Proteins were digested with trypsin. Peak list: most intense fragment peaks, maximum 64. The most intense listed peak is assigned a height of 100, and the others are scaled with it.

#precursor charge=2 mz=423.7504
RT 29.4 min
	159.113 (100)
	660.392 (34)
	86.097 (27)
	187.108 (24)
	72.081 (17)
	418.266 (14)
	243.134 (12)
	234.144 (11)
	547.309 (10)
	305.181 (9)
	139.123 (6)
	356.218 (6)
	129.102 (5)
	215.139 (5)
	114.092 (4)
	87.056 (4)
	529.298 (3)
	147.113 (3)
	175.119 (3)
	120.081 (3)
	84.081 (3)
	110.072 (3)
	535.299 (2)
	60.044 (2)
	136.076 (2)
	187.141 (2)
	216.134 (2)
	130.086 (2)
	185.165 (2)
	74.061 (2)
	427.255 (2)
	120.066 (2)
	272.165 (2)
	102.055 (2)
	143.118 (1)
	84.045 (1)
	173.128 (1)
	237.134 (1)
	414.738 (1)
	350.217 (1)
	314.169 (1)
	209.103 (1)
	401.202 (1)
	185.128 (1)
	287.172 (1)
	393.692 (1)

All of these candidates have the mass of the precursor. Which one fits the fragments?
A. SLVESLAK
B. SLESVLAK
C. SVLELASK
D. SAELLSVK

C, peptide SVLELASK.

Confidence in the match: 0.99
What each peak is: 60.044 -> a1; 72.081 -> V immonium; 84.045 -> E-H2O immonium; 84.081 -> K-NH3 immonium; 86.097 -> L/I immonium; 102.055 -> E immonium; 129.102 -> y1-H2O; 130.086 -> y1-NH3; 147.113 -> y1; 159.113 -> a2; 185.128 -> int. LA; 187.108 -> b2; 215.139 -> int. LE-CO; 216.134 -> y2-H2O; 234.144 -> y2; 243.134 -> int. LE; 287.172 -> y3-H2O; 305.181 -> y3; 314.169 -> int. ELA; 356.218 -> int. LEL; 401.202 -> int. ELAS; 418.266 -> y4; 427.255 -> int. LELA; 529.298 -> y5-H2O; 547.309 -> y5; 660.392 -> y6